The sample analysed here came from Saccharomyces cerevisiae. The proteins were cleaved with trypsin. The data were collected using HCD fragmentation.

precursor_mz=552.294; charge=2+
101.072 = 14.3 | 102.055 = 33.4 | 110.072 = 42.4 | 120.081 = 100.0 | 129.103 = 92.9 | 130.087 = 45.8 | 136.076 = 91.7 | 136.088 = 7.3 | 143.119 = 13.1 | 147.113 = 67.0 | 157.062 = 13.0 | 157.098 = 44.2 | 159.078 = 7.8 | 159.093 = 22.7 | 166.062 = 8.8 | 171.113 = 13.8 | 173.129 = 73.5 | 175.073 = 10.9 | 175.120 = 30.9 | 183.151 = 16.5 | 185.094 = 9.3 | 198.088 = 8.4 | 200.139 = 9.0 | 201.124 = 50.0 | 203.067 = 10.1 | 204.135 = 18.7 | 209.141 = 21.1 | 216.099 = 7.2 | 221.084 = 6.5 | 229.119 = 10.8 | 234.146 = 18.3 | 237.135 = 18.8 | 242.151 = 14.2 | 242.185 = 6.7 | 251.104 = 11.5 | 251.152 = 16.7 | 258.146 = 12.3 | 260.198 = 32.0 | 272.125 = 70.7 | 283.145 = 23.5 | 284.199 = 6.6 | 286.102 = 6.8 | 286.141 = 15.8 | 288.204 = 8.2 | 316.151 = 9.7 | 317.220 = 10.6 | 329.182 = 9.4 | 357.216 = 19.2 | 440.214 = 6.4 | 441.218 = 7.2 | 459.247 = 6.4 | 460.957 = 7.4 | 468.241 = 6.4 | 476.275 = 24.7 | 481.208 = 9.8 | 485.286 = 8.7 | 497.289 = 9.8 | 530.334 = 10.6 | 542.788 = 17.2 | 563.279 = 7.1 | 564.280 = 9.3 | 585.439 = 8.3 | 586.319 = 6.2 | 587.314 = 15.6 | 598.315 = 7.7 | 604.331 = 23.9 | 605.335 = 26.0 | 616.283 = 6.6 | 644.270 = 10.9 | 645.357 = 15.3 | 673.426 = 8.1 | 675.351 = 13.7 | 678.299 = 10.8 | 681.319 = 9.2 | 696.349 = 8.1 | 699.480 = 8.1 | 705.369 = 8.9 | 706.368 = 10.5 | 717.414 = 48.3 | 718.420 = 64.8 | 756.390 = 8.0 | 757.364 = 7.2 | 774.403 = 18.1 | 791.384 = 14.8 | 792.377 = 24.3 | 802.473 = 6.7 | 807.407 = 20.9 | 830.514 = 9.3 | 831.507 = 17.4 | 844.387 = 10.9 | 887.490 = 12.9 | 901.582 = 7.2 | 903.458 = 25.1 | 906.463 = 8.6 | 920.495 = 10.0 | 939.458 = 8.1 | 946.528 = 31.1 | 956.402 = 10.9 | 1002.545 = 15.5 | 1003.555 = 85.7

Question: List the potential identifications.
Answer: SLDLHDYIK 99%

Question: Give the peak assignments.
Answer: 129.103 y1-H2O | 136.076 imm(Y) | 173.129 a2 | 147.113 y1 | 201.124 b2 | 130.087 y1-NH3 | 110.072 imm(H) | 260.198 y2 | 903.458 y7 | 675.351 y5 | 844.387 b7 | 481.208 int. DLHD | 316.151 b3 | 681.319 b6 | 939.458 b8-H2O | 242.185 y2-H2O

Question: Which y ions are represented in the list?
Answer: y1, y2, y5 and y7.

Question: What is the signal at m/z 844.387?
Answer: Ion b7 is the peak at m/z 844.387: the first 7 residues (SLDLHDY), charge 1+.

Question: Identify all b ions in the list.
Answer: b2, b3, b6 and b7.

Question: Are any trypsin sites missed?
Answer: No site was missed.